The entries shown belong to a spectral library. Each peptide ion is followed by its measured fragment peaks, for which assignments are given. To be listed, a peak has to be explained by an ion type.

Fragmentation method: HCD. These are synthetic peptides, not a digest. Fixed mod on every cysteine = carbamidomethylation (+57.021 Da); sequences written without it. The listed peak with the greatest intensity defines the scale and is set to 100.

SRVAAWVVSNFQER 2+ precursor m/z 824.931
120.080;23 (F immonium) | 175.119;100 (y1+) | 227.115;77 (b2-NH3+) |
244.139;28 (b2+) | 287.137;13 (y2-NH3+) | 315.214;17 (a3+) |
326.181;39 (b3-NH3+) | 397.221;23 (b4-NH3+) | 415.199;12 (y3-NH3+) |
468.257;28 (b5-NH3+) | 485.287;13 (b5+) | 579.292;16 (y4+) |
654.328;13 (b6-NH3+) | 671.362;26 (b6+) | 742.435;14 (a7+) |
770.438;33 (b7+) | 780.361;38 (y6+) | 815.929;73 (p-H2O++) |
816.425;91 (p-NH3++) | 841.504;19 (a8+) | 869.499;49 (b8+) |
879.437;41 (y7+) | 956.537;12 (b9+) | 961.481;13 (y8-NH3+) |
978.503;67 (y8+) | 1070.576;24 (b10+) | 1164.578;63 (y9+) |
1217.651;16 (b11+) | 1235.614;49 (y10+) | 1306.661;42 (y11+) |
1387.718;13 (y12-H2O+) | 1405.727;47 (y12+) | 1446.747;34 (a13+) |
1474.745;39 (b13+)
Match confidence: very high, 99%

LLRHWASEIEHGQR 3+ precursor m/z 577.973
110.072;23 (H immonium) | 159.092;22 (W immonium) | 175.119;16 (y1+) |
249.133;32 (y4++) | 304.649;8 (y5-H2O++) | 353.712;21 (b5++) |
360.198;36 (y3+) | 370.195;10 (y6++) | 383.278;10 (b3+) |
389.230;33 (b6++) | 423.741;11 (b7-H2O++) | 432.747;16 (b7++) |
478.235;12 (y8++) | 488.264;21 (b8-H2O++) | 497.263;100 (y4+) |
520.337;30 (b4+) | 553.810;9 (b9++) | 571.970;27 (p-H2O+++) |
608.295;11 (y5-H2O+) | 618.331;9 (b10++) | 626.301;55 (y5+) |
739.386;28 (y6+) | 753.370;8 (y12++) | 753.873;8 (y12++ M+1) |
777.451;10 (b6+) | 868.421;13 (y7+) | 955.462;32 (y8+) |
993.529;28 (b8+) | 1008.480;8 (y9-H2O+) | 1026.491;14 (y9+) |
1235.658;12 (b10+)
Match confidence: very high, 99%

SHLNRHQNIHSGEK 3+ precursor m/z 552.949
110.072;67 (H immonium) | 129.102;75 (y1-H2O+) | 130.086;29 (y1-NH3+) |
147.113;33 (y1+) | 167.093;10 (y3++) | 197.102;26 (a2+) |
207.088;9 (b2-H2O+) | 225.098;100 (b2+) | 258.144;15 (y2-H2O+) |
333.176;10 (y3+) | 338.182;13 (b3+) | 402.196;11 (y4-H2O+) |
411.162;15 (internal HSGE) | 420.209;33 (y4+) | 485.734;16 (b8-NH3++) |
494.247;35 (b8++) | 525.258;10 (y9++) | 539.256;15 (y5-H2O+) |
550.797;17 (b9++) | 557.270;25 (y5+) | 608.319;11 (b5+) |
660.329;23 (y11++) | 682.328;11 (b12-H2O++) | 708.366;17 (y12-NH3++) |
716.872;56 (y12++) | 745.378;12 (b6+) | 784.383;10 (y7+) |
987.495;15 (b8+)
Match confidence: very high, 99%